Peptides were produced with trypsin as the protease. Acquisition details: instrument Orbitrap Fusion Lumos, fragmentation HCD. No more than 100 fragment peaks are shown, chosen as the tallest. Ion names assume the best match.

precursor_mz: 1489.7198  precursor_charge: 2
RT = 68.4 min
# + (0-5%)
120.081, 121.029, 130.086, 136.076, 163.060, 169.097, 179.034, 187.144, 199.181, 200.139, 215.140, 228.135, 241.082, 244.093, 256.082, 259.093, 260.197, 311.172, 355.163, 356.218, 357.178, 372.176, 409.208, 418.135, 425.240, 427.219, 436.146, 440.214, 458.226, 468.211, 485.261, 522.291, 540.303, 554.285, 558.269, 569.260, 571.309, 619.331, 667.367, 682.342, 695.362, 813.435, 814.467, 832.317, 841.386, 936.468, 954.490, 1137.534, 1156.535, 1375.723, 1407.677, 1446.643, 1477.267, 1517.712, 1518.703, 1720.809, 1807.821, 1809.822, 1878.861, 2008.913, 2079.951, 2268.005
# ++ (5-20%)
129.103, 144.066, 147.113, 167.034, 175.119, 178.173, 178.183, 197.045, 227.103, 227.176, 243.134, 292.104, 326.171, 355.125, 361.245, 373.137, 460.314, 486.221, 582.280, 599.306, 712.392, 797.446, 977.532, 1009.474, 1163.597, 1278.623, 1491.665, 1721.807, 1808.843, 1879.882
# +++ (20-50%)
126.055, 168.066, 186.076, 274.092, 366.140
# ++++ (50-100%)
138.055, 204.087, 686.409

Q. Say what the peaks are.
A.
147.11	y1 +K
260.20	y2 +L
361.25	y3 +T
460.31	y4 +V
686.41	y6 +PE
814.47	y7 +Q
977.53	y8 +Y
1163.60	y10 +GE
1278.62	y11 +D
1720.81	y15
1878.86	y17 +AS
227.18	b2 +IL
356.22	b3 +E
485.26	b4 +E
599.31	b5 +N
712.39	b6 +I
813.44	b7 +T
129.10	y1-18
130.09	y1-17
797.45	y7-17
1517.71	y13-17
582.28	b5-17
695.36	b6-17
199.18	a2
571.31	a5
326.17	internal-PEV
355.13	internal-EEN-18
355.16	internal-QPE
357.18	internal-ENI
372.18	internal-LEE
373.14	internal-EEN
427.22	internal-PEVT
458.23	internal-ENIT
486.22	internal-LEEN
540.30	internal-PEVTL
136.08	immonium Y
1518.70	y13-17 isotope
1721.81	y15 isotope

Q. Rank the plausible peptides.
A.
1. ILEENITSAEASGEQQDGEYQPEVTLK [very high]

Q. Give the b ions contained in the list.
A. b2, b3, b4, b5, b6 and b7.